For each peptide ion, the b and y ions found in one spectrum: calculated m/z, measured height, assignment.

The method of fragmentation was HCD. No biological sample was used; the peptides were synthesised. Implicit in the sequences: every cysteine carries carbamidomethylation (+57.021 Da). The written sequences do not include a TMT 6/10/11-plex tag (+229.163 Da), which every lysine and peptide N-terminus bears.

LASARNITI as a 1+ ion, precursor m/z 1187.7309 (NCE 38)
  mz[343.254]=1000 [b1]
  mz[501.323]=833 [b3]
  mz[414.291]=782 [b2]
  mz[572.361]=474 [b4]
  mz[728.462]=397 [b5]
  mz[842.505]=269 [b6]
  mz[1056.636]=192 [b8]
  mz[955.589]=179 [b7]
  mz[687.415]=167 [y6]
  mz[845.484]=115 [y8]

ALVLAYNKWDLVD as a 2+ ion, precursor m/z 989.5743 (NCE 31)
  mz[816.979]=1000 [b10^2]
  mz[873.521]=605 [b11^2]
  mz[513.360]=578 [b3]
  mz[923.056]=535 [b12^2]
  mz[414.291]=437 [b2]
  mz[301.207]=324 [b1]
  mz[626.444]=310 [b4]
  mz[697.481]=310 [b5]
  mz[666.426]=225 [b8^2]
  mz[860.544]=127 [b6]
  mz[759.466]=113 [b9^2]
  mz[1352.705]=99 [y9]
  mz[1004.561]=85 [y6]
  mz[1281.668]=85 [y8]
  mz[1118.604]=70 [y7]
  mz[974.587]=56 [b7]
  mz[1465.789]=56 [y10]

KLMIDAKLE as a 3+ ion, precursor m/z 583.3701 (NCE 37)
  mz[530.335]=1000 [b5^2]
  mz[416.280]=700 [b3^2]
  mz[689.440]=490 [y4]
  mz[350.760]=450 [b2^2]
  mz[294.218]=300 [b1^2]
  mz[804.466]=300 [y5]
  mz[472.822]=200 [b4^2]
  mz[565.854]=170 [b6^2]
  mz[917.551]=170 [y6]
  mz[618.402]=130 [y3]
  mz[1059.664]=120 [b5]
  mz[587.428]=110 [b1]
  mz[1048.591]=100 [y7]
  mz[148.060]=80 [y1]
  mz[831.553]=80 [b3]
  mz[1161.675]=80 [y8]
  mz[700.512]=60 [b2]
  mz[744.483]=60 [b7^2]
  mz[261.145]=50 [y2]
  mz[1130.701]=40 [b6]
  mz[944.637]=30 [b4]

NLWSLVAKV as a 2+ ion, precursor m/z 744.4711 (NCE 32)
  mz[685.932]=1000 [b8^2]
  mz[457.297]=870 [b2]
  mz[344.213]=840 [b1]
  mz[845.566]=720 [y6]
  mz[1031.645]=640 [y7]
  mz[643.377]=550 [b3]
  mz[546.381]=520 [y3]
  mz[645.450]=450 [y4]
  mz[942.561]=430 [b6]
  mz[843.493]=380 [b5]
  mz[1013.598]=300 [b7]
  mz[730.409]=260 [b4]
  mz[758.534]=250 [y5]
  mz[475.344]=210 [y2]
  mz[1144.729]=210 [y8]

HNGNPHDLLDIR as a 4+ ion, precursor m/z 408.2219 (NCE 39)
  mz[288.203]=1000 [y2]
  mz[175.119]=250 [y1]
  mz[367.229]=240 [b1]
  mz[652.336]=240 [b4]
  mz[326.672]=200 [b4^2]
  mz[184.118]=140 [b1^2]
  mz[403.230]=130 [y3]
  mz[269.650]=120 [b3^2]
  mz[241.140]=110 [b2^2]
  mz[501.241]=110 [b7^2]
  mz[744.425]=80 [y6]
  mz[334.497]=70 [b7^3]
  mz[516.314]=70 [y4]
  mz[629.398]=70 [y5]
  mz[375.198]=60 [b5^2]
  mz[538.294]=50 [b3]
  mz[296.154]=40 [b6^3]
  mz[481.272]=30 [b2]
  mz[441.246]=20 [y7^2]
  mz[443.728]=20 [b6^2]
  mz[448.228]=20 [b10^3]
  mz[881.484]=20 [y7]

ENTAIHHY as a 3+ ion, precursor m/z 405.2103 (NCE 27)
  mz[574.303]=1000 [b3]
  mz[319.140]=900 [y2]
  mz[473.256]=870 [b2]
  mz[569.283]=620 [y4]
  mz[182.081]=570 [y1]
  mz[456.199]=530 [y3]
  mz[645.341]=400 [b4]
  mz[640.320]=330 [y5]
  mz[359.213]=320 [b1]
  mz[758.425]=190 [b5]
  mz[285.145]=150 [y4^2]
  mz[895.484]=110 [b6]
  mz[741.368]=70 [y6]

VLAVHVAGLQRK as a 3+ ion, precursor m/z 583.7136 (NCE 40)
  mz[612.428]=1000 [b4]
  mz[376.276]=714 [y1]
  mz[513.360]=603 [b3]
  mz[375.247]=476 [b5^2]
  mz[901.578]=397 [y6]
  mz[329.239]=365 [b1]
  mz[488.811]=333 [b8^2]
  mz[569.356]=317 [y8^2]
  mz[710.951]=270 [y11^2]
  mz[1137.705]=270 [y8]
  mz[442.323]=254 [b2]
  mz[1000.646]=238 [y7]
  mz[830.541]=175 [y5]
  mz[618.891]=143 [y9^2]
  mz[424.781]=127 [b6^2]
  mz[654.409]=127 [y10^2]
  mz[749.487]=127 [b5]
  mz[451.293]=63 [y6^2]
  mz[460.300]=63 [b7^2]
  mz[1236.774]=63 [y9]
  mz[500.827]=48 [y7^2]
  mz[687.433]=48 [b11^2]

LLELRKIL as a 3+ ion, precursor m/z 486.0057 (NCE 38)
  mz[436.318]=1000 [y5^2]
  mz[585.381]=550 [b3]
  mz[456.338]=230 [b2]
  mz[379.776]=220 [y4^2]
  mz[557.381]=200 [y7^2]
  mz[343.254]=150 [b1]
  mz[602.444]=90 [y3]
  mz[427.787]=70 [b5^2]
  mz[132.102]=50 [y1]
  mz[698.465]=40 [b4]
  mz[500.839]=30 [y6^2]
  mz[245.186]=20 [y2]